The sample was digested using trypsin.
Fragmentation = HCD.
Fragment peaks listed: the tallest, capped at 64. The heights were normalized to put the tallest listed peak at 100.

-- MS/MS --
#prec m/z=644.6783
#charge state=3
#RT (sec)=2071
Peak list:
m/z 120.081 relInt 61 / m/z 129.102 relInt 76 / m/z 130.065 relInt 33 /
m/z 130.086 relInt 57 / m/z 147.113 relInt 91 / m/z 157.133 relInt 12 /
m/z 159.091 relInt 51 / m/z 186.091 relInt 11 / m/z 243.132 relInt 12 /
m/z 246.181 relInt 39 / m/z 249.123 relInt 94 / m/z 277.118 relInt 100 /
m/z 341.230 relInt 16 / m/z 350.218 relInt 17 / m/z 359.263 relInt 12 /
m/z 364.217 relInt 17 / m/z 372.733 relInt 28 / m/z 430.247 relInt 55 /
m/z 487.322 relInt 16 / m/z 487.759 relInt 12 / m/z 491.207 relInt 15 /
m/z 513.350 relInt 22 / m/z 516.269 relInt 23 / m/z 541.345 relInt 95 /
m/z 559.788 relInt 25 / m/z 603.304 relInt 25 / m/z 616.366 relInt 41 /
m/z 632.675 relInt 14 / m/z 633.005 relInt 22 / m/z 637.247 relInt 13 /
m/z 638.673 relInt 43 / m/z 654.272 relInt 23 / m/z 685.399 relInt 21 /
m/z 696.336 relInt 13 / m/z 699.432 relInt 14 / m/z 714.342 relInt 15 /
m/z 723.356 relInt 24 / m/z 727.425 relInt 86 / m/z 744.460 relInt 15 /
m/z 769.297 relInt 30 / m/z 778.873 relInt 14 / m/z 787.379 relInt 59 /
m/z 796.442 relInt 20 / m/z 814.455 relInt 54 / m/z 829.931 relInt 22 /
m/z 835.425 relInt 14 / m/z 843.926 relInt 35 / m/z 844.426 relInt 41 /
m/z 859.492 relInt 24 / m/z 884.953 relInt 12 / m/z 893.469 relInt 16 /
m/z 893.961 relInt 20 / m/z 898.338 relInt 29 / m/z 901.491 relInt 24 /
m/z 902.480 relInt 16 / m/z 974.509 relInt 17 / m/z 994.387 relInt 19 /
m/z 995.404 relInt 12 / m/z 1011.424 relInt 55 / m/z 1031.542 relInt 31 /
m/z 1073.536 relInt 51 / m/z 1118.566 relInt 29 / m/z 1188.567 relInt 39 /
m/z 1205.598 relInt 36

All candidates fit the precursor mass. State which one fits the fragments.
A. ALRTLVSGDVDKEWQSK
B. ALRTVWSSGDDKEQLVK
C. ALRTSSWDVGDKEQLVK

Answer B: ALRTVWSSGDDKEQLVK.

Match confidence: firm, 99%
Ions assigned: b5+ = 541.345 | y1+ = 147.113 | b6+ = 727.425 | y1-H2O+ = 129.102 | b14++ = 787.379 | y1-NH3+ = 130.086 | y7++ = 430.247 | b7+ = 814.455 | immonium W = 159.091 | b10+ = 1073.536 | parent-H2O+++ = 638.673 | b15++ M+1 = 844.426 | y5+ = 616.366 | y2+ = 246.181 | b11+ = 1188.567 | y11+ = 1205.598 | b15++ = 843.926 | y9+ = 1031.542 | y10+ = 1118.566 | y6++ = 372.733 | y11++ = 603.304 | y10++ = 559.788 | b8+ = 901.491 | y7+ = 859.492 | b13++ = 723.356 | y9++ = 516.269 | a5+ = 513.350 | b7-H2O+ = 796.442 | y8+ = 974.509 | b6++ = 364.217 | b16++ = 893.469 | b3+ = 341.230 | y4+ = 487.322 | y6+ = 744.460 | b13-H2O++ = 714.342 | b14-NH3++ = 778.873 | a6+ = 699.432 | y12++ = 696.336 | y8++ = 487.759 | a2+ = 157.133 | y3+ = 359.263 | b16-NH3++ = 884.953